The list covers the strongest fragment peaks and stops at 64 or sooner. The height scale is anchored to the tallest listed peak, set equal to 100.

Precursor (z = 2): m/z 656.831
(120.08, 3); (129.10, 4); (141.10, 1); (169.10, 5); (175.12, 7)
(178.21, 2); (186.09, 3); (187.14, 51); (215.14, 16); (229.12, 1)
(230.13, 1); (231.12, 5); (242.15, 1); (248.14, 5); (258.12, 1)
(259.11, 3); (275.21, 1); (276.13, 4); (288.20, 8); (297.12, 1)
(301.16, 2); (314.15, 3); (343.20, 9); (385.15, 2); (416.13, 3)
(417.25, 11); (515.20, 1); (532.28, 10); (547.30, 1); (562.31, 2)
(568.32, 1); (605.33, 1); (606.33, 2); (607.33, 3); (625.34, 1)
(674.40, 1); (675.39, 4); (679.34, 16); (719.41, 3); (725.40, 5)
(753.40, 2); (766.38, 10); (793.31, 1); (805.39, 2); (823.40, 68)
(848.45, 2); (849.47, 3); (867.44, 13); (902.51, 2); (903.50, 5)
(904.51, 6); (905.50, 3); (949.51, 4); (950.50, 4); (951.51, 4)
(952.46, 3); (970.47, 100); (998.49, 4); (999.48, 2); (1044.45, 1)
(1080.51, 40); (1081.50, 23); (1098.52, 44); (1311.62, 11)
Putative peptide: TLQFGSFDEIR, very strong
Theoretical neutral mass: 1311.6459 Da | Share of listed intensity explained: 77% | Cleavages seen: 9 of 10 | Measured neutral mass: 1311.647 Da
Explained peaks:
(120.08, 3) F immonium; (129.10, 4) ?; (141.10, 1) ?; (169.10, 5) ?; (175.12, 7) y(1)
(178.21, 2) ?; (186.09, 3) ?; (187.14, 51) a(2); (215.14, 16) b(2); (229.12, 1) ?
(230.13, 1) ?; (231.12, 5) ?; (242.15, 1) LQ internal; (248.14, 5) QF-CO internal; (258.12, 1) ?
(259.11, 3) ?; (275.21, 1) ?; (276.13, 4) QF internal; (288.20, 8) y(2); (297.12, 1) ?
(301.16, 2) ?; (314.15, 3) ?; (343.20, 9) b(3); (385.15, 2) ?; (416.13, 3) ?
(417.25, 11) y(3); (515.20, 1) ?; (532.28, 10) y(4); (547.30, 1) ?; (562.31, 2) ?
(568.32, 1) ?; (605.33, 1) ?; (606.33, 2) ?; (607.33, 3) ?; (625.34, 1) ?
(674.40, 1) ?; (675.39, 4) ?; (679.34, 16) y(5); (719.41, 3) ?; (725.40, 5) ?
(753.40, 2) ?; (766.38, 10) y(6); (793.31, 1) ?; (805.39, 2) y(7)-H2O; (823.40, 68) y(7)
(848.45, 2) ?; (849.47, 3) ?; (867.44, 13) ?; (902.51, 2) ?; (903.50, 5) ?
(904.51, 6) ?; (905.50, 3) ?; (949.51, 4) ?; (950.50, 4) ?; (951.51, 4) ?
(952.46, 3) y(8)-H2O; (970.47, 100) y(8); (998.49, 4) ?; (999.48, 2) ?; (1044.45, 1) ?
(1080.51, 40) y(9)-H2O; (1081.50, 23) y(9)-NH3; (1098.52, 44) y(9); (1311.62, 11) ?

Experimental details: The study covers Spodoptera frugiperda and Trichoplusia ni. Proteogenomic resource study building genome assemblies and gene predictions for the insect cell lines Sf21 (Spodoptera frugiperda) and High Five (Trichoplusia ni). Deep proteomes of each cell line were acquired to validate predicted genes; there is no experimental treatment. Sample conditions: strain: High Five; material: cells; extract: tryptic peptides, high pH reversed-phase prefractionated; method: MaxQuant Andromeda peak list, HCD FTMS. Cleaved with trypsin. Peaks come from MaxQuant's processed lists, in which most multiply charged fragments are given as 1+.